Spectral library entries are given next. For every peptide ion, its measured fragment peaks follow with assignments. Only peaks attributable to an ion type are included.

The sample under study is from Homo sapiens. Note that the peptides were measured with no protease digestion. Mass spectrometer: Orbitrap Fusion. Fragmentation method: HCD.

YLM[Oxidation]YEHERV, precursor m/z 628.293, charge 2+
    110.071 (0.14) [imm(H)]
    112.087 (0.06) [imm(R-NH3)]
    136.076 (1.00) [imm(Y)]
    249.160 (0.67) [a2]
    261.128 (0.06) [int LM[Oxidation]]
    267.109 (0.09) [int EH]
    274.189 (0.16) [y2]
    277.156 (0.17) [b2]
    360.193 (0.06) [b3-CH4SO]
    385.220 (0.14) [y3-H2O]
    403.232 (0.09) [y3]
    424.191 (0.08) [b3]
    458.222 (0.12) [y7-CH4SO++]
    481.213 (0.07) [y7-H2O++]
    490.221 (0.18) [y7++]
    514.763 (0.10) [y8-CH4SO++]
    523.263 (0.06) [y4-NH3]
    540.291 (0.35) [y4]
    546.763 (0.18) [y8++]
    596.297 (0.32) [prec-CH4SO++]
    619.289 (0.07) [prec-H2O++]
    669.333 (0.27) [y5]
    832.398 (0.64) [y6]
    915.435 (0.66) [y7-CH4SO]
    979.432 (0.30) [y7]
    1028.518 (0.08) [y8-CH4SO]
Posterior probability: 99%

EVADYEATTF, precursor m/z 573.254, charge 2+
    84.044 (0.04) [imm(E-H2O)]
    102.055 (0.05) [a1]
    120.081 (1.00) [imm(F)]
    136.076 (0.30) [imm(Y)]
    166.086 (0.48) [y1]
    201.124 (0.51) [a2]
    211.108 (0.06) [b2-H2O]
    229.118 (0.06) [b2]
    249.124 (0.04) [y2-H2O]
    267.134 (0.27) [y2]
    282.145 (0.05) [b3-H2O]
    397.172 (0.11) [b4-H2O]
    408.141 (0.04) [int DYE]
    479.177 (0.05) [int ADYE]
    560.235 (0.04) [b5-H2O]
    707.288 (0.05) [b6]
    778.326 (0.06) [b7]
    861.363 (0.08) [b8-H2O]
    879.372 (0.12) [b8]
    962.409 (0.12) [b9-H2O]
    980.420 (0.10) [b9]
Posterior probability: 99%

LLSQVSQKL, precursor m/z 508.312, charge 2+
    84.044 (0.14) [imm(Q-NH3)]
    84.081 (0.24) [imm(K-NH3)]
    86.096 (1.00) [imm(L/I)]
    101.071 (0.16) [imm(Q)]
    132.102 (0.08) [y1]
    199.180 (0.39) [a2]
    227.175 (0.21) [b2]
    260.197 (0.18) [y2]
    315.167 (0.08) [int SQV]
    344.193 (0.03) [int SQK]
    442.762 (0.04) [b8++]
    475.288 (0.11) [y4]
    541.335 (0.04) [b5]
    574.357 (0.08) [y5]
    702.414 (0.03) [y6]
    789.447 (0.50) [y7]
    884.517 (0.03) [b8]
    902.531 (0.07) [y8]
Posterior probability: 99%

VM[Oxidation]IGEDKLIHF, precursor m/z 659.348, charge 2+
    110.071 (0.39) [imm(H)]
    120.081 (0.03) [imm(F)]
    143.118 (0.05) [int IG-CO]
    166.086 (1.00) [y1]
    171.113 (0.05) [int IG]
    183.113 (0.09) [b2-CH4SO]
    244.130 (0.09) [int DK]
    247.111 (0.44) [b2]
    251.151 (0.07) [int IH]
    285.135 (0.11) [y2-H2O]
    302.099 (0.04) [int GED]
    303.146 (0.53) [y2]
    360.196 (0.05) [b3]
    364.235 (0.03) [int LIH]
    415.183 (0.05) [int IGED]
    416.230 (0.07) [y3]
    430.194 (0.04) [int GEDK]
    479.754 (0.03) [y8++]
    529.314 (0.06) [y4]
    536.296 (0.06) [y9++]
    576.809 (0.14) [b10++]
    609.814 (0.13) [y10++]
    627.349 (0.29) [prec-CH4SO++]
    657.410 (0.07) [y5]
    772.436 (0.05) [y6]
    838.468 (0.06) [b8-CH4SO]
    901.478 (0.06) [y7]
    902.469 (0.08) [b8]
    940.489 (0.03) [y8-H2O]
    951.553 (0.08) [b9-CH4SO]
    958.500 (0.36) [y8]
    1015.550 (0.14) [b9]
    1053.572 (0.03) [y9-H2O]
    1071.584 (0.40) [y9]
Posterior probability: 99%

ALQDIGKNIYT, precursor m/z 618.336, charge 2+
    86.096 (0.35) [imm(L/I)]
    101.071 (0.14) [imm(Q)]
    120.065 (0.13) [y1]
    136.075 (0.90) [imm(Y)]
    157.133 (0.29) [a2]
    185.128 (0.15) [b2]
    186.124 (0.11) [int GK]
    200.139 (0.05) [int NI-CO]
    228.134 (0.04) [int NI]
    242.150 (0.03) [int LQ]
    244.093 (0.16) [int QD]
    265.118 (0.07) [y2-H2O]
    283.129 (0.39) [y2]
    300.166 (0.03) [int GKN]
    313.187 (0.08) [b3]
    357.177 (0.09) [int LQD]
    413.250 (0.10) [int IGKN]
    420.732 (0.03) [b8++]
    428.214 (0.16) [b4]
    477.274 (0.18) [b9++]
    513.303 (0.08) [a5]
    517.270 (0.06) [y9-H2O++]
    526.275 (0.13) [y9++]
    541.298 (0.16) [b5]
    558.806 (0.52) [b10++]
    598.319 (0.05) [b6]
    609.330 (0.74) [prec-H2O++]
    638.350 (0.03) [y5]
    695.372 (0.24) [y6]
    726.415 (0.10) [b7]
    808.456 (0.06) [y7]
    822.448 (0.06) [b8-H2O]
    823.437 (0.05) [b8-NH3]
    840.457 (0.30) [b8]
    923.482 (0.12) [y8]
    925.548 (0.03) [a9]
    936.515 (0.04) [b9-NH3]
    953.541 (1.00) [b9]
    1034.517 (0.04) [y9-NH3]
    1051.543 (0.04) [y9]
    1116.604 (0.12) [b10]
Posterior probability: 99%

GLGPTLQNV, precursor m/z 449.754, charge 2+
    84.044 (0.25) [imm(Q-NH3)]
    86.096 (1.00) [imm(L/I)]
    87.055 (0.19) [imm(N)]
    101.071 (0.11) [imm(Q)]
    118.086 (0.35) [y1]
    127.086 (0.15) [int GP-CO]
    143.118 (0.97) [a2]
    155.081 (0.12) [int GP]
    171.113 (0.43) [b2]
    181.097 (0.15) [int PT-H2O]
    199.108 (0.08) [int PT]
    215.103 (0.20) [y2-NH3]
    228.134 (0.21) [b3]
    232.129 (0.46) [y2]
    238.119 (0.24) [int GPT-H2O]
    242.150 (0.10) [int LQ]
    243.109 (0.06) [int QN]
    256.129 (0.19) [int GPT]
    325.188 (0.08) [b4]
    342.177 (0.11) [y3-H2O]
    343.161 (0.10) [y3-NH3]
    360.188 (0.20) [y3]
    369.213 (0.08) [int LGPT]
    398.240 (0.06) [a5]
    408.224 (0.12) [b5-H2O]
    426.235 (0.20) [b5]
    441.243 (0.05) [prec-NH3++]
    456.245 (0.06) [y4-NH3]
    473.272 (0.14) [y4]
    511.324 (0.09) [a6]
    521.308 (0.18) [b6-H2O]
    539.320 (0.22) [b6]
    649.367 (0.13) [b7-H2O]
    667.377 (0.30) [b7]
    671.372 (0.10) [y6]
    711.363 (0.05) [y7-NH3]
    728.393 (0.25) [y7]
    763.410 (0.05) [b8-H2O]
    764.394 (0.14) [b8-NH3]
    781.419 (0.29) [b8]
Posterior probability: 99%